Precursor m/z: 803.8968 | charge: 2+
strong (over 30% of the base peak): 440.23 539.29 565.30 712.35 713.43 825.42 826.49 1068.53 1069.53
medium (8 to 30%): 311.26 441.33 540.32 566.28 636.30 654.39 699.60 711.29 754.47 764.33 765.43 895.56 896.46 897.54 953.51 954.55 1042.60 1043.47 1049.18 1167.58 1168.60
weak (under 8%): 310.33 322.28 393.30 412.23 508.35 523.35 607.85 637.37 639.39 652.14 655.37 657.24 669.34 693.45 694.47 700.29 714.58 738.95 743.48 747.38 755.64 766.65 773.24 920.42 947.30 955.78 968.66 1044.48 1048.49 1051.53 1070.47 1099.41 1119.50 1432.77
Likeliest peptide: (+26)-LGNEVDGAIFGDAFR (prob. 75%)
Assignments: 712.35 y6, 1068.53 y10, 713.43 y6 iso1, 565.30 y5, 825.42 y7, 440.23 b4, 539.29 b5, 711.29 b7, 895.56 b9, 953.51 y9, 896.46 y8, 654.39 b6, 954.55 y9 iso1, 566.28 y5 iso1, 897.54 y8 iso1, 765.43 b8-NH3, 1167.58 y11, 636.30 b6-H2O, 540.32 b5 iso1, 1042.60 b10, 441.33 b4 iso1, 311.26 b3, 764.33 b8-H2O, 393.30 y3, 508.35 y4, 412.23 a4, 693.45 b7-H2O, 655.37 b6 iso1, 1432.77 b14, 1051.53 y10-NH3, 1099.41 b11, 322.28 y2

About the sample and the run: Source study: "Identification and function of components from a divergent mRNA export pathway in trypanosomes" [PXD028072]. The biological source of the sample is Trypanosoma cruzi Dm28c. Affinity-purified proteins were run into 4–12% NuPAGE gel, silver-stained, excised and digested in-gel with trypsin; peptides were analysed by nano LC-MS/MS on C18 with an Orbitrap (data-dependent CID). Cleaved with trypsin. The instrument used was LTQ Orbitrap XL ETD. MS2 resolution: low (0.5 m/z tolerance).